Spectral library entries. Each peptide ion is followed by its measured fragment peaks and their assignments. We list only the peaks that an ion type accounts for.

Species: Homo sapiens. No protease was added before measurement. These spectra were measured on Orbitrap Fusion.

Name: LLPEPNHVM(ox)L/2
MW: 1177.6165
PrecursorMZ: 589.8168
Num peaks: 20
86.096 7 Imm-L/I
110.071 5 Imm-H
199.108 7 PE-CO internal
199.180 9 a_2
215.140 1 y_2-CH4SO
227.103 5 PE internal
227.175 6 b_2
279.137 1 y_2
349.162 3 PNH internal
448.230 3 PNHV internal
515.269 2 y_4
575.258 2 PEPNH internal
595.266 1 PNHVM(ox) internal
662.363 2 y_6-CH4SO
674.326 3 PEPNHV internal
726.360 16 y_6
837.391 1 y_7-H2O
855.404 1 y_7
888.458 2 y_8-CH4SO
952.456 100 y_8
Probability correct: 0.99